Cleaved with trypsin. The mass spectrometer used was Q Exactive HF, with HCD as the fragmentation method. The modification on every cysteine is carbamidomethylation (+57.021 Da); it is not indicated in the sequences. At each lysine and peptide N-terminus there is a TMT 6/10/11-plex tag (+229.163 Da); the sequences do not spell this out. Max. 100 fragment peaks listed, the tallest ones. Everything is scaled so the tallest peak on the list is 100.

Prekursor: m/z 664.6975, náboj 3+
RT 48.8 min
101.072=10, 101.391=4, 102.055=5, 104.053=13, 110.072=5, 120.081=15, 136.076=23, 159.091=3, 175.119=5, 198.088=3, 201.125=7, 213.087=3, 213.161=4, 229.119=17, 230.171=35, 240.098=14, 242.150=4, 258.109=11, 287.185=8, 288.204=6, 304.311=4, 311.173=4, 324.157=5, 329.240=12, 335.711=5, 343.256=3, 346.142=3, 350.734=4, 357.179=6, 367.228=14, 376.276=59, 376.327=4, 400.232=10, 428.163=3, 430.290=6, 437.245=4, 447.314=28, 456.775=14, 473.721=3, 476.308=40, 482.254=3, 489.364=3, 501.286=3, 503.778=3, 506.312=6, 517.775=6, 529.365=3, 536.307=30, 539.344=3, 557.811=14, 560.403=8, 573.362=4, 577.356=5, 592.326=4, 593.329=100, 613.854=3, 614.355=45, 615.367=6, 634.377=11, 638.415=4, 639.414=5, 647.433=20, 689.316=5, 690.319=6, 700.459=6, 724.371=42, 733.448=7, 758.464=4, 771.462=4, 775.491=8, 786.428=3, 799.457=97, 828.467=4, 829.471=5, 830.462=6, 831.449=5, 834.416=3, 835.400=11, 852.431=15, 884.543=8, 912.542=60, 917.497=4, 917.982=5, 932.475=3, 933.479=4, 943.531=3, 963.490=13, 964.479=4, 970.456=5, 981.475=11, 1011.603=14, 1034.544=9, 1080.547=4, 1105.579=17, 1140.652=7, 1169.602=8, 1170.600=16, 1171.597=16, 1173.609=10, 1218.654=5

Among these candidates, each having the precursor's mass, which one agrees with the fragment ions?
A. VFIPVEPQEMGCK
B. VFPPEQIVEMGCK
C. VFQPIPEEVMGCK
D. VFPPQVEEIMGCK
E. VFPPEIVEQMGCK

Result: E, VFPPEIVEQMGCK.

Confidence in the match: 0.99
Peak identities: 101.072: Imm-Q, 102.055: Imm-E, 104.053: Imm-M, 120.081: Imm-F, 201.125: int. VE-CO, 213.161: int. IV, 229.119: int. VE, 230.171: cleaved tag, 240.098: int. EQ-H2O, 258.109: int. EQ, 324.157: int. PPE, 329.240: b1+, 357.179: int. VEQ, 376.276: y1+, 476.308: b2+, 536.307: y2+, 573.362: b3+, 593.329: y3+, 724.371: y4+, 771.462: a5+, 799.457: b5+, 835.400: y5-NH3+, 852.431: y5+, 884.543: a6+, 912.542: b6+, 981.475: y6+, 1011.603: b7+, 1080.547: y7+, 1140.652: b8+